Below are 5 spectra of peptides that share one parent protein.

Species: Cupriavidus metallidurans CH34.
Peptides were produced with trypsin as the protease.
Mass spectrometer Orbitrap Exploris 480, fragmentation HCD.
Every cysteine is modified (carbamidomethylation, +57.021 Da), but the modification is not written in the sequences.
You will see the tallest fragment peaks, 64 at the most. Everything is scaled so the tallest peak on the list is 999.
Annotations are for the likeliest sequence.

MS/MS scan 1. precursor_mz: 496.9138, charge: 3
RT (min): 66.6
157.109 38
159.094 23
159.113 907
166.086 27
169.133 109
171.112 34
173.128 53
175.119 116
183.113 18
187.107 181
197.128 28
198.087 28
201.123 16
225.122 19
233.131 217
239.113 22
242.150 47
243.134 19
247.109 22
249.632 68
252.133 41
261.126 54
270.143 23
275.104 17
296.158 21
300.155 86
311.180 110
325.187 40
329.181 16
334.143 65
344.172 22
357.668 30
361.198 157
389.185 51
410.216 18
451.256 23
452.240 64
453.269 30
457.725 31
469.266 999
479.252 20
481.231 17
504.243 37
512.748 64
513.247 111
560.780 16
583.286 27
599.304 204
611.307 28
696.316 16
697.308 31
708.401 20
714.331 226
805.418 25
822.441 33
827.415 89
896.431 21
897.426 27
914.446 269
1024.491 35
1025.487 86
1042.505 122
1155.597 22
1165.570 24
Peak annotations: 175.119 (y1 +R); 361.198 (y2 +W); 249.632 (y3 2+ +H); 599.304 (y4 +T); 300.155 (y4 2+); 714.331 (y5 +D); 357.668 (y5 2+); 827.415 (y6 +I); 914.446 (y7 +S); 457.725 (y7 2+); 1042.505 (y8 +Q); 1155.597 (y9 +L); 187.107 (b2 +SV); 334.143 (b3 +M[Oxidation]); 157.109 (y1-H2O); 344.172 (y2-NH3); 481.231 (y3-NH3); 696.316 (y5-H2O); 697.308 (y5-NH3); 896.431 (y7-H2O); 897.426 (y7-NH3); 1024.491 (y8-H2O); 1025.487 (y8-NH3); 512.748 (y8-H2O 2+); 513.247 (y8-NH3 2+); 270.143 (b3-CH4SO); 159.113 (a2); 173.128 (internal-SI-CO); 183.113 (internal-SI-H2O); 201.123 (internal-SI); 233.131 (internal-M[Oxidation]L-CO); 239.113 (internal-TH); 242.150 (internal-LQ); 247.109 (internal-VM[Oxidation]); 261.126 (internal-M[Oxidation]L); 329.181 (internal-LQS); 389.185 (internal-M[Oxidation]LQ); 159.094 (immonium W)
Putative IDs:
1. SVM[Oxidation]LQSIDTHWR | 0.99

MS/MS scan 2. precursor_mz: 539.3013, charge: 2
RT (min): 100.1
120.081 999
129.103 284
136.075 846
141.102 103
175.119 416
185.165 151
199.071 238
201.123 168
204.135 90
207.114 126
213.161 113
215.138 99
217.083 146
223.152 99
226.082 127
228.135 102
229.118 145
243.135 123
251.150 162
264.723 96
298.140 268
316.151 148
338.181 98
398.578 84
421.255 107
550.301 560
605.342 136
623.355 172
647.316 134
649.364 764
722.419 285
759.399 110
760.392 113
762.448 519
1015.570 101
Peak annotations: 175.119 (y1 +R); 421.255 (y3 +VF); 550.301 (y4 +E); 649.364 (y5 +V); 762.448 (y6 +L); 217.083 (b2 +ES); 316.151 (b3 +V); 199.071 (b2-H2O); 298.140 (b3-H2O); 185.165 (internal-VL-CO); 201.123 (internal-VE-CO); 213.161 (internal-VL); 229.118 (internal-VE); 120.081 (immonium F)
Putative IDs:
1. ESVLVEVFR | 0.99

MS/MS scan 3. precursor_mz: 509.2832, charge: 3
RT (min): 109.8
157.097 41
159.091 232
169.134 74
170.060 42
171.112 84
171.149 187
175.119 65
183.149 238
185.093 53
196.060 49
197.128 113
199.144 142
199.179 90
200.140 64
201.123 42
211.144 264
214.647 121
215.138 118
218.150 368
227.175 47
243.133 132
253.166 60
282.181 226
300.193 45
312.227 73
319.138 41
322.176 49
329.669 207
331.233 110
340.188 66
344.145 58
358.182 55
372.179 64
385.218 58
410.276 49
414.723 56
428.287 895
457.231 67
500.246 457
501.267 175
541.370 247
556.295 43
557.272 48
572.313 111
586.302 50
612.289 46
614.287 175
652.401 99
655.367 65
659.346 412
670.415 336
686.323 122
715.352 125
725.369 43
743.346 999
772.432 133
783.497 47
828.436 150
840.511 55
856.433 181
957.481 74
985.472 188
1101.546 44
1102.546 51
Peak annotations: 218.150 (y2 +AK); 331.233 (y3 +L); 428.287 (y4 +P); 214.647 (y4 2+); 541.370 (y5 +L); 670.415 (y6 +E); 783.497 (y7 +L); 840.511 (y8 +G); 385.218 (b3 +LRD); 500.246 (b4 +D); 686.323 (b5 +W); 743.346 (b6 +G); 372.179 (b6 2+); 856.433 (b7 +L); 985.472 (b8 +E); 200.140 (y2-H2O); 201.123 (y2-NH3); 410.276 (y4-H2O); 652.401 (y6-H2O); 253.166 (b2-NH3); 715.352 (a6); 828.436 (a7); 957.481 (a8); 171.112 (internal-GL); 183.149 (internal-LP-CO); 211.144 (internal-LP); 215.138 (internal-LE-CO); 243.133 (internal-LE); 282.181 (internal-PLA); 322.176 (internal-ELP-H2O); 340.188 (internal-ELP); 159.091 (immonium W)
Putative IDs:
1. LRDDWGLELPLAK | 0.99

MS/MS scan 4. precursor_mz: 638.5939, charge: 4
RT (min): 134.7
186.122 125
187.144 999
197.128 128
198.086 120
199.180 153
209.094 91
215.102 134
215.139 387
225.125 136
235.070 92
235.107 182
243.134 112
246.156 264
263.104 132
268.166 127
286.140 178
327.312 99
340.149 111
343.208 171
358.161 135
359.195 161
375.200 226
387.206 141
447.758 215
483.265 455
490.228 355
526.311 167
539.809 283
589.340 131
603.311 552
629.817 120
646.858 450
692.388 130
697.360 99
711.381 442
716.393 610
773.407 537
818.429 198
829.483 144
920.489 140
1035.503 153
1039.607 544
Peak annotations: 246.156 (y2 +AR); 375.200 (y3 +E); 490.228 (y4 +D); 603.311 (y5 +I); 716.393 (y6 +L); 829.483 (y7 +I); 447.758 (b7 2+); 483.265 (b8 2+ +A); 539.809 (b9 2+ +I); 589.340 (b10 2+ +V); 646.858 (b11 2+ +D); 711.381 (b12 2+ +E); 818.429 (b14 2+ +VD); 215.102 (internal-VD); 235.107 (internal-YA)
Putative IDs:
1. VQRPLHYAIVDEVDSILIDEAR | 0.99
Another precursor seems to contribute: ELDFPWFPAR, charge 2, m/z 639.32; its peaks: 243.134 (b2); 343.208 (y3); 358.161 (b3); 773.407 (y6); 1035.503 (y8)

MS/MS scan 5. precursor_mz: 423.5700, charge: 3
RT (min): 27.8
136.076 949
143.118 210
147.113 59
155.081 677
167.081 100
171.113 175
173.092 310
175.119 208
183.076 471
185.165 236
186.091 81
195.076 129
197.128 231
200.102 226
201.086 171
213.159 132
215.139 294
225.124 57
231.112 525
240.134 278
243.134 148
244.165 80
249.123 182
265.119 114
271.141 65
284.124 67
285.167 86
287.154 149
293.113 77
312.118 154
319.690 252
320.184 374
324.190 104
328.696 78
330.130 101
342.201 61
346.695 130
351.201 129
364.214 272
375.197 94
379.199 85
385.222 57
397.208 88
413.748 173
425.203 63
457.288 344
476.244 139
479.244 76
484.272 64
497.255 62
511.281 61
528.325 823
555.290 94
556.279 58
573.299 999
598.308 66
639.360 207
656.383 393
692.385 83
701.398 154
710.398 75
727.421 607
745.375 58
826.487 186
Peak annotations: 147.113 (y1 +K); 244.165 (y2 +P); 457.288 (y4 +GR); 528.325 (y5 +A); 656.383 (y6 +Q); 328.696 (y6 2+); 727.421 (y7 +A); 364.214 (y7 2+); 826.487 (y8 +V); 413.748 (y8 2+); 201.086 (b2 +EA); 330.130 (b3 +E); 639.360 (y6-NH3); 320.184 (y6-NH3 2+); 710.398 (y7-NH3); 183.076 (b2-H2O); 312.118 (b3-H2O); 425.203 (b4-H2O); 173.092 (a2); 271.141 (internal-AQA); 285.167 (internal-AGR); 324.190 (internal-EIV-H2O); 342.201 (internal-EIV)
Putative IDs:
1. EAEIVAQAGRPK | 0.99
Another precursor seems to contribute: EFYEKPTAER, charge 3, m/z 423.88; its peaks: 175.119 (y1); 375.197 (y3); 476.244 (y4); 573.299 (y5); 701.398 (y6)

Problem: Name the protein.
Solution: Protein translocase subunit SecA (secA, Q1LIN6).

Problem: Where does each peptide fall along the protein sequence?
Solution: VQRPLHYAIVDEVDSILIDEAR (199-220), EAEIVAQAGRPK (490-501), ESVLVEVFR (691-699), LRDDWGLELPLAK (720-732), SVMLQSIDTHWR (775-786).

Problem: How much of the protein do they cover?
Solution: Residues covered: 68; residues in the protein: 930; coverage: 7%.